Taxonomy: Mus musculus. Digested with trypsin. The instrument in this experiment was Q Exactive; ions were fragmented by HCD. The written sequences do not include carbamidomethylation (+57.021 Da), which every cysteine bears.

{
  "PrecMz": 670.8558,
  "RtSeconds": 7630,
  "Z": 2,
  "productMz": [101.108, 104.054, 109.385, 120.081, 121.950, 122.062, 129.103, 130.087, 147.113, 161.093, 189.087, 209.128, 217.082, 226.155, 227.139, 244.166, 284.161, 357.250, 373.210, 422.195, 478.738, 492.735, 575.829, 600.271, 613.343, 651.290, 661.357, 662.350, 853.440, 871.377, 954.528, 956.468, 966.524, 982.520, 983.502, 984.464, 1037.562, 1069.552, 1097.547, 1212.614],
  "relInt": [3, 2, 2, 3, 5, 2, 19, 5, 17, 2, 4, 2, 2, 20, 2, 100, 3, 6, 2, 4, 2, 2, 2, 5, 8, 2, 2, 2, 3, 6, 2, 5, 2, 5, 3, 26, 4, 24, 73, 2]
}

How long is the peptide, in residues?
Length: 11 residues.

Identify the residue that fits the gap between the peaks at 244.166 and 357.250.
Spacing 113.084 -> leucine or isoleucine (L/I), residue mass 113.084.

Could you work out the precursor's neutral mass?
Multiplying (m/z − 1.00728) by 2 gives a neutral mass of 1339.697 Da.

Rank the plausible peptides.
DTMFRGYLLPK, secure

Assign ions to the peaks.
101.108 immonium K, 104.054 immonium M, 120.081 immonium F, 129.103 y1-H2O, 130.087 y1-NH3, 147.113 y1, 189.087 a2, 217.082 b2, 226.155 y2-H2O, 227.139 y2-NH3, 244.166 y2, 357.250 y3, 492.735 b8++, 613.343 y10++, 651.290 b5, 871.377 b7, 956.468 a8, 984.464 b8, 1069.552 a9, 1097.547 b9